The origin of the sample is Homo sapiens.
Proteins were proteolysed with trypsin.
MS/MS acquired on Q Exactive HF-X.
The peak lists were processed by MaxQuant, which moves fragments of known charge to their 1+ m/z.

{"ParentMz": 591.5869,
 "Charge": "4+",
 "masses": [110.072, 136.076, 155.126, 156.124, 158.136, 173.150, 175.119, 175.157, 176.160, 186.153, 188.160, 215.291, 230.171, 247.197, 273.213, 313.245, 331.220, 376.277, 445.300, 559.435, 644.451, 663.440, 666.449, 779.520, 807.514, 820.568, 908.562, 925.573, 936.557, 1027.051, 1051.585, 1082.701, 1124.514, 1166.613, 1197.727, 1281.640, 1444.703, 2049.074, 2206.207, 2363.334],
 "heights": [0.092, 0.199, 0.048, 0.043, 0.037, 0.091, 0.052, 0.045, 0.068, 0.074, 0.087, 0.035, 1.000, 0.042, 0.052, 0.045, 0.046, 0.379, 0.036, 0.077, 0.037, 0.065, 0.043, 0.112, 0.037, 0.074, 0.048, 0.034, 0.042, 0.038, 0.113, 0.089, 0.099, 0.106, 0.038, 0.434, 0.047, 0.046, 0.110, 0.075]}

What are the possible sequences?
(tmt)-K(tmt)GYEDDDYVSK(tmt)K(tmt), 0.99

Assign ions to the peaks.
mz,ion
136.076,immonium Y
230.171,cleaved tag
376.277,y1
445.300,int SK(tmt)
559.435,a1
644.451,b2
779.520,a3
807.514,b3
820.568,y3
908.562,a4
936.557,b4
1051.585,b5
1082.701,y5
1166.613,b6
1197.727,y6
1281.640,b7
1444.703,b8
2363.334,precursor

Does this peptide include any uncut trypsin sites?
2, on the C-terminal side of K1 and K11.

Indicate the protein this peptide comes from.
Cyclin-H (CCNH, P51946), residues 295 to 306.